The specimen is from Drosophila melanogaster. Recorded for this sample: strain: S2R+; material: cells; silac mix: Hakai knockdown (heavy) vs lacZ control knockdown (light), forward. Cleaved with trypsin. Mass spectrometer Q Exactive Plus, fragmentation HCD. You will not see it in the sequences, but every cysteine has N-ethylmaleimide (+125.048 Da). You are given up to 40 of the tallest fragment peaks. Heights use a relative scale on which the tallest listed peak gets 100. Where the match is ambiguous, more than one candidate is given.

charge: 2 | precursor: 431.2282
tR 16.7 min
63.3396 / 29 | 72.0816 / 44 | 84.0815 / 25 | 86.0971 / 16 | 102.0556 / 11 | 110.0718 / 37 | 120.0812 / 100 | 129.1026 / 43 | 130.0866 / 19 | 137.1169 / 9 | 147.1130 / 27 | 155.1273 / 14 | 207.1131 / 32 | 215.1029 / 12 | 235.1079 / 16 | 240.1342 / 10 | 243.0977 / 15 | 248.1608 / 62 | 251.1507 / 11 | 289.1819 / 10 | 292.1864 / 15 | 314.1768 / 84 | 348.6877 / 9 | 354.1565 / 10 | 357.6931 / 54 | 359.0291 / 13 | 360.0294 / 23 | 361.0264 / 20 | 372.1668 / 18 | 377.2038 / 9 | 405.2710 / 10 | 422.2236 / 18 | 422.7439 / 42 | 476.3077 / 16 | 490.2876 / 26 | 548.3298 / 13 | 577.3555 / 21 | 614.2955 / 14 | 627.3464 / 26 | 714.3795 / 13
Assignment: FSHLETK
Certainty: 0.99
Other contenders: -
Formula: C39H60N10O12
Calculated monoisotopic mass: 860.4392 Da
Precursor mass error: +3.0 ppm
Backbone bonds with an ion: 6 of 6
Measured neutral mass: 860.442 Da
Order taken from the database: none
Peak annotations:
63.3396 / 29 [n/a] | 72.0816 / 44 [n/a] | 84.0815 / 25 [K-NH3 immonium] | 86.0971 / 16 [L/I immonium] | 102.0556 / 11 [E immonium] | 110.0718 / 37 [H immonium] | 120.0812 / 100 [F immonium] | 129.1026 / 43 [y(1)-H2O] | 130.0866 / 19 [y(1)-NH3] | 137.1169 / 9 [n/a] | 147.1130 / 27 [y(1)] | 155.1273 / 14 [n/a] | 207.1131 / 32 [a(2)] | 215.1029 / 12 [n/a] | 235.1079 / 16 [b(2)] | 240.1342 / 10 [n/a] | 243.0977 / 15 [n/a] | 248.1608 / 62 [y(2)] | 251.1507 / 11 [internal HL] | 289.1819 / 10 [n/a] | 292.1864 / 15 [n/a] | 314.1768 / 84 [y(5)²⁺] | 348.6877 / 9 [y(6)-H2O²⁺] | 354.1565 / 10 [b(3)-H2O] | 357.6931 / 54 [y(6)²⁺] | 359.0291 / 13 [n/a] | 360.0294 / 23 [n/a] | 361.0264 / 20 [n/a] | 372.1668 / 18 [b(3)] | 377.2038 / 9 [y(3)] | 405.2710 / 10 [n/a] | 422.2236 / 18 [p-H2O²⁺] | 422.7439 / 42 [n/a] | 476.3077 / 16 [n/a] | 490.2876 / 26 [y(4)] | 548.3298 / 13 [n/a] | 577.3555 / 21 [n/a] | 614.2955 / 14 [b(5)] | 627.3464 / 26 [y(5)] | 714.3795 / 13 [y(6)]